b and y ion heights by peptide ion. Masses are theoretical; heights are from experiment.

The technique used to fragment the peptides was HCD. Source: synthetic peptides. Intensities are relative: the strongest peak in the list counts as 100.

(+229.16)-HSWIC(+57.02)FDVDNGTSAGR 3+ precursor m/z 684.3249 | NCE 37
175.119  14 [y1]
227.634  2 [b2++]
232.140  8 [y2]
303.178  8 [y3]
320.674  46 [b3++]
367.229  30 [b1]
377.216  13 [b4++]
390.210  17 [y4]
454.261  57 [b2]
457.231  15 [b5++]
491.257  11 [y5]
548.279  33 [y6]
588.279  16 [b7++]
640.340  100 [b3]
662.322  76 [y7]
753.424  74 [b4]
777.349  76 [y8]
876.417  39 [y9]
913.455  16 [b5]
991.444  38 [y10]
1138.512  23 [y11]
1175.551  13 [b7]
1298.543  16 [y12]

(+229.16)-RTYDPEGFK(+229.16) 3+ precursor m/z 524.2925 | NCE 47
193.639  13 [b1++]
244.163  20 [b2++]
290.686  2 [y3++]
325.695  13 [b3++]
376.276  38 [y1]
383.208  100 [b4++]
386.271  7 [b1]
431.735  2 [b5++]
487.319  3 [b2]
496.256  3 [b6++]
523.344  11 [y2]
524.767  2 [b7++]
580.366  36 [y3]
650.382  9 [b3]
709.408  10 [y4]
765.409  16 [b4]
806.461  19 [y5]
1048.526  1 [b7]

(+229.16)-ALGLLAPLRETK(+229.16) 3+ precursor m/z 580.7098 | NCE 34
301.207  67 [b1]
376.276  33 [y1]
381.737  11 [y4++]
414.291  33 [b2]
471.313  22 [b3]
477.323  44 [y2]
486.806  33 [y6++]
522.324  22 [y7++]
567.882  56 [b9++]
578.866  22 [y8++]
584.397  100 [b4]
606.366  78 [y3]
632.403  22 [b10++]
635.408  11 [y9++]
663.919  78 [y10++]
697.481  78 [b5]
720.461  78 [y11++]
768.518  89 [b6]

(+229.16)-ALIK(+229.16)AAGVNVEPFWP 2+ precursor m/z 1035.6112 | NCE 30
302.150  16 [y2]
414.291  3 [b2]
527.375  3 [b3]
546.271  13 [y4]
591.902  6 [b8++]
648.924  14 [b9++]
698.458  23 [b10++]
762.979  100 [b11++]
811.506  30 [b12++]
884.633  4 [b4]
885.040  76 [b13++]
955.670  2 [b5]
978.080  19 [b14++]
1026.708  5 [b6]
1083.729  3 [b7]
1182.797  5 [b8]
1296.840  5 [b9]
1395.909  7 [b10]
1524.951  26 [b11]

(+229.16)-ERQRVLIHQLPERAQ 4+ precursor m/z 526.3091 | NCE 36
147.076  2 [y1]
300.659  16 [y5++]
374.215  3 [y3]
375.575  1 [b7+++]
400.240  2 [b4++]
421.261  21 [b8+++]
463.947  58 [b9+++]
489.759  1 [y8++]
501.642  9 [b10+++]
503.257  5 [y4]
506.317  6 [b6++]
515.314  1 [b2]
562.859  13 [b7++]
582.008  1 [y14+++]
600.310  100 [y5]
629.041  1 [b13+++]
631.388  61 [b8++]
643.372  1 [b3]
695.417  15 [b9++]
713.394  19 [y6]
751.959  2 [b10++]
841.453  5 [y7]

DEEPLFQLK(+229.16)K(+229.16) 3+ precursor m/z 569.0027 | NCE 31
245.077  29 [b2]
367.270  11 [y2++]
374.119  6 [b3]
376.276  15 [y1]
423.812  20 [y3++]
471.172  2 [b4]
487.842  29 [y4++]
561.376  57 [y5++]
617.918  17 [y6++]
666.444  100 [y7++]
730.966  11 [y8++]

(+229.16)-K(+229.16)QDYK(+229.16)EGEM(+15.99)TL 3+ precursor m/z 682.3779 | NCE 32
132.102  2 [y1]
233.150  9 [y2]
294.218  8 [b1++]
358.247  7 [b2++]
380.185  2 [y3]
415.760  100 [b3++]
497.292  5 [b4++]
587.428  3 [b1]
675.921  10 [b5++]
740.442  7 [b6++]
768.953  2 [b7++]
830.514  3 [b3]
833.474  9 [b8++]
906.992  3 [b9++]
1215.613  5 [y8]

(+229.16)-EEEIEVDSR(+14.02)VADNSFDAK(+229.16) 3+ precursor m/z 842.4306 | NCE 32
359.213  4 [b1]
376.276  3 [y1]
447.313  28 [y2]
488.255  4 [b2]
562.340  3 [y3]
617.298  5 [b3]
665.838  2 [b9++]
709.408  3 [y4]
726.886  100 [y11++]
730.382  3 [b4]
750.891  1 [b11++]
796.440  3 [y5]
808.404  47 [b12++]
833.934  6 [y13++]
859.425  8 [b5]
865.426  2 [b13++]
898.455  2 [y14++]
910.483  21 [y6]
954.997  3 [y15++]
958.493  3 [b6]
1019.518  2 [y16++]
1025.510  3 [y7]
1039.989  27 [b16++]
1073.520  38 [b7]
1075.508  5 [b17++]
1084.039  4 [y17++]
1096.547  4 [y8]

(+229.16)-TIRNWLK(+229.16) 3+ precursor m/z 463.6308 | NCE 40
300.705  22 [b3++]
331.218  27 [b1]
357.727  12 [b4++]
376.276  100 [y1]
444.302  21 [b2]
450.766  7 [b5++]
473.295  2 [y5++]
489.360  63 [y2]
507.308  6 [b6++]
529.837  5 [y6++]
600.403  5 [b3]
675.439  16 [y3]
714.446  3 [b4]
789.482  13 [y4]
900.525  3 [b5]
1013.609  3 [b6]

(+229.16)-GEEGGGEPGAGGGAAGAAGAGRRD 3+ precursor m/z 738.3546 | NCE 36
287.192  4 [b1]
287.656  1 [y5++]
290.146  3 [y2]
316.167  3 [y6++]
351.686  3 [y7++]
387.204  3 [y8++]
415.715  5 [y9++]
416.234  10 [b2]
451.234  5 [y10++]
486.752  3 [y11++]
515.263  5 [y12++]
543.774  6 [y13++]
545.277  12 [b3]
572.284  9 [y14++]
602.298  4 [b4]
607.803  6 [y15++]
631.327  2 [y6]
636.314  1 [y16++]
659.320  8 [b5]
684.840  100 [y17++]
702.364  2 [y7]
716.341  18 [b6]
749.361  1 [y18++]
773.401  1 [y8]
777.872  3 [y19++]
806.383  2 [y20++]
830.423  4 [y9]
834.893  12 [y21++]
845.384  79 [b7]
899.415  6 [y22++]
901.460  2 [y10]
962.459  2 [b22++]
963.936  2 [y23++]
999.458  6 [b9]
1070.495  6 [b10]
1127.517  4 [b11]
1143.561  2 [y14]
1184.538  1 [b12]
1241.560  1 [b13]

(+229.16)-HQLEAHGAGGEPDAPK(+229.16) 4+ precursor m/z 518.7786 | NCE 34
237.168  97 [y2++]
248.147  2 [b2++]
272.686  6 [y3++]
367.229  3 [b1]
369.211  1 [b4++]
376.276  42 [y1]
378.726  6 [y5++]
396.542  2 [b10+++]
404.729  1 [b5++]
439.556  5 [b11+++]
471.907  4 [b12+++]
473.259  7 [b6++]
473.328  100 [y2]
495.288  2 [b2]
501.770  14 [b7++]
510.250  1 [b13+++]
537.288  14 [b8++]
544.366  9 [y3]
565.799  8 [b9++]
594.310  17 [b10++]
608.372  2 [b3]
658.831  86 [b11++]
707.357  1 [b12++]
737.414  5 [b4]
764.871  41 [b13++]
800.389  7 [b14++]
808.451  6 [b5]
945.510  4 [b6]